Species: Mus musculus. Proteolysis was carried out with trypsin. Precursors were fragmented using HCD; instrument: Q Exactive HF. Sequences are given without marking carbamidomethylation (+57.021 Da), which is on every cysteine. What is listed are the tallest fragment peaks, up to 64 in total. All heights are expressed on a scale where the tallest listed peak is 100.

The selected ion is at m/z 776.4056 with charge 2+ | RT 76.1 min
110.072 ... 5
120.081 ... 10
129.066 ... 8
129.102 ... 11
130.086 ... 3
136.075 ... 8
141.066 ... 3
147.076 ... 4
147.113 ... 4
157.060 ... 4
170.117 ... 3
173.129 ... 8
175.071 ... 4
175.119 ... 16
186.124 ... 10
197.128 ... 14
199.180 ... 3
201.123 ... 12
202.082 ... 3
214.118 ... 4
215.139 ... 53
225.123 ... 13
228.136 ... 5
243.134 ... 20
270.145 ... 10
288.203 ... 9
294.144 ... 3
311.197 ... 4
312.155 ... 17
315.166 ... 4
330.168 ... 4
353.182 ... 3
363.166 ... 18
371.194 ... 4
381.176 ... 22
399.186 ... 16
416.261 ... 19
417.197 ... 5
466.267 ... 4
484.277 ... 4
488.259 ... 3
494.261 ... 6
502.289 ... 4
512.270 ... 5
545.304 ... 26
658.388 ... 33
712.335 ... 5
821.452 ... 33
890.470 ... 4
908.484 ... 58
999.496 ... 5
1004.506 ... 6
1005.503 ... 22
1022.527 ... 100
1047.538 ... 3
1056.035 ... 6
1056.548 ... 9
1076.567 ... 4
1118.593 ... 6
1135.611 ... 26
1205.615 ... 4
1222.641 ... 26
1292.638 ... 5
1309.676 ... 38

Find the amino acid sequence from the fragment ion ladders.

Precursor m/z 776.4056 at 2+ works out to 1550.797 Da neutral mass.

The y-ion series, read from the C-terminus, with a start of 19.018 (water plus a proton):
y1 175.119: +156.101 = R
y2 288.203: +113.084 = L/I
y3 416.261: +128.058 = Q
y4 545.304: +129.043 = E
y5 658.388: +113.084 = L/I
y6 821.452: +163.064 = Y
y7 908.484: +87.032 = S
y8 1022.527: +114.043 = N
y9 1135.611: +113.084 = L/I
y10 1222.641: +87.030 = S
y11 1309.676: +87.035 = S
MH+ minus the last y ion: 242.13 = a gap, perhaps E + L/I, or K + N

In the b series, reading runs from the N-terminus and begins at a proton (1.007):
b2 243.134: +242.127 = a gap, perhaps E + L/I, or K + N
b3 330.168: +87.034 = S
b4 417.197: +87.029 = S

Together the steps give [gap 242.127]SSLNSYLEQLR, with each open stretch written as its mass. Any L could be I.

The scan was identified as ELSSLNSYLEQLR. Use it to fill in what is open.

EL weighs 242.127, for the gap of 242.127.
Total: 1550.794 Da calculated, 1550.797 Da from the precursor.

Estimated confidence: 99%
Annotated peaks: imm(Y) at 136.075 | internal SS-CO at 147.076 | internal SS-H2O at 157.060 | internal LS-CO at 173.129 | internal SS at 175.071 | y1 at 175.119 | internal LS at 201.123 | internal NS at 202.082 | a2 at 215.139 | b2-H2O at 225.123 | internal LN at 228.136 | b2 at 243.134 | y2 at 288.203 | b3-H2O at 312.155 | internal SLN at 315.166 | b3 at 330.168 | internal LEQ-H2O at 353.182 | internal LEQ at 371.194 | b4-H2O at 399.186 | y3 at 416.261 | b4 at 417.197 | internal LEQL at 484.277 | b5-H2O at 512.270 | y4 at 545.304 | y5 at 658.388 | y6 at 821.452 | y7-H2O at 890.470 | y7 at 908.484 | y8-NH3 at 1005.503 | y8 at 1022.527 | y9-NH3 at 1118.593 | y9 at 1135.611 | y10-NH3 at 1205.615 | y10 at 1222.641 | y11-NH3 at 1292.638 | y11 at 1309.676